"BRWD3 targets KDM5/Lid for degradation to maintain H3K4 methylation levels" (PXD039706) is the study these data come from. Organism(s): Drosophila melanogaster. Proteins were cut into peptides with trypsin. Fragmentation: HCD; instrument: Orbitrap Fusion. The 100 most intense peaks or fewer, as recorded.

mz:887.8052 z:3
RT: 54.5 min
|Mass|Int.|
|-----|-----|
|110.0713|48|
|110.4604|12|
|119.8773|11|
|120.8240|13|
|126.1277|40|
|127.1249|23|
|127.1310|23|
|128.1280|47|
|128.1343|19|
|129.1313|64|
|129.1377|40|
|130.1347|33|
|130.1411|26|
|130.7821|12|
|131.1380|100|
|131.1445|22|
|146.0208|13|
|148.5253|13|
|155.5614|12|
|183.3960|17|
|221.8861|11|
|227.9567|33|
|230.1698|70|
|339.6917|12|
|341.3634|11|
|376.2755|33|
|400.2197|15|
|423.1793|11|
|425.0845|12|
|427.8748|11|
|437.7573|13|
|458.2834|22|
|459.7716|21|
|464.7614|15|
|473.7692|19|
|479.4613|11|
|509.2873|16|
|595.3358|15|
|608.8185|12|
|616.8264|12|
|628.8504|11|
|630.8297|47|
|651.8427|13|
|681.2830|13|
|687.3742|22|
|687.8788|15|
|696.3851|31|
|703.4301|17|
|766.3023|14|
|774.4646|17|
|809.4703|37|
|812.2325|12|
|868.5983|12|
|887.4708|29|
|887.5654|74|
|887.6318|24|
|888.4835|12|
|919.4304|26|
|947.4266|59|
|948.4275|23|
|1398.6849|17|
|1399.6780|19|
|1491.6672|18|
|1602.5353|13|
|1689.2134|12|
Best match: (tmt)-IDHTLHAENLANEEAANNVK(tmt)
ID confidence: confident
Modified residues: a TMT 6/10/11-plex tag on the N-terminus and a TMT 6/10/11-plex tag on K20
Elemental formula: C108[13C]8H187N31[15N]2O38
Explained intensity: 56%
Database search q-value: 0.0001
Source protein: U5 small nuclear ribonucleoprotein 200 kDa helicase (Brr2, Q9VUV9)
Protein positions: 239-258
Species: Drosophila melanogaster
Peaks accounted for:
tag reporter	131.1380
intact tag	230.1698
tag reporter	129.1313
imm. H	110.0713
b9++	630.8297
tag reporter	128.1280
tag reporter	126.1277
tag reporter	129.1377
b5	809.4703
tag reporter	130.1347
y1	376.2755
b4	696.3851
tag reporter	130.1411
tag reporter	127.1249
tag reporter	127.1310
b2	458.2834
tag reporter	131.1445
b10++	687.3742
tag reporter	128.1343
b6++	473.7692
y5	774.4646
y4	703.4301
b7++	509.2873
b10++ isotope	687.8788
b6-H2O++	464.7614
b3	595.3358
b4-H2O++	339.6917